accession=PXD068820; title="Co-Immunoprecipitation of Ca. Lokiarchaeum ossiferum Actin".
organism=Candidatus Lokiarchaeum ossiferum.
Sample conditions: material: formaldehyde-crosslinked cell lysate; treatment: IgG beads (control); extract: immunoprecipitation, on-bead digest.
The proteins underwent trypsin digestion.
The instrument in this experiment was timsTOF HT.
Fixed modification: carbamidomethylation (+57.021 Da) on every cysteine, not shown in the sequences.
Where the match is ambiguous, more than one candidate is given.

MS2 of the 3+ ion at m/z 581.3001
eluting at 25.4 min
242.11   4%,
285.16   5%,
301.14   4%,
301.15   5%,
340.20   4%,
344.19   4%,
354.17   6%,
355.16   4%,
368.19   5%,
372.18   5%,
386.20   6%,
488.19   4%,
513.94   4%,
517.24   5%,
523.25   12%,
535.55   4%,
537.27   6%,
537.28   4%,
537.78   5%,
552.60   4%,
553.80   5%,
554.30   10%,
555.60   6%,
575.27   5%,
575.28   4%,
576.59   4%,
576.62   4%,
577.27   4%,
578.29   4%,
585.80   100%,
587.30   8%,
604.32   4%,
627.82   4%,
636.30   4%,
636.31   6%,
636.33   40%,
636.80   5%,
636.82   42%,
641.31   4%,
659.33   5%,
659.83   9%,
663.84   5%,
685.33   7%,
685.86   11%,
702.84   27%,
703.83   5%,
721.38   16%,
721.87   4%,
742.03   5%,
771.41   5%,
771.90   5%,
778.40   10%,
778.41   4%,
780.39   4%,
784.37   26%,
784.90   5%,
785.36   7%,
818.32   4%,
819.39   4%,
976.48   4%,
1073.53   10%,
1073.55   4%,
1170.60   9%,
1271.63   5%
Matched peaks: 976.48 -> y9; 1073.53 -> y10; 537.28 -> y10++; 1170.60 -> y11; 585.80 -> y11++; 1271.63 -> y12; 636.33 -> y12++; 685.86 -> y13++; 721.38 -> y14++; 778.40 -> y15++; 301.15 -> b3; 372.18 -> b4; 285.16 -> y5-NH3++; 553.80 -> y11-CH4SO++; 604.32 -> y12-CH4SO++; 627.82 -> y12-NH3++; 354.17 -> b4-H2O; 355.16 -> b4-NH3; 554.30 -> b6-H2O; 386.20 -> NAVT internal; 537.78 -> y10++ isotope; 636.82 -> y12++ isotope
Top candidate: SVNAVTPPGM(ox)SVRPEGK (prob. 90%)
Modified residues: oxidation on M10 | Calculated mass: 1740.8829 Da | Mass error: -2.5 ppm | Share of listed intensity explained: 55% | Bonds covered: 7 of 16 | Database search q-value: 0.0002 | Protein match: Ketoisovalerate oxidoreductase subunit VorA (NEF87_002289, A0ABY6HU73) | Protein positions: 209-225 | Protein's organism: Candidatus Lokiarchaeum | Precursor neutral mass: 1740.878 Da | Residues the ladder does not order: S1-V2, G9-K17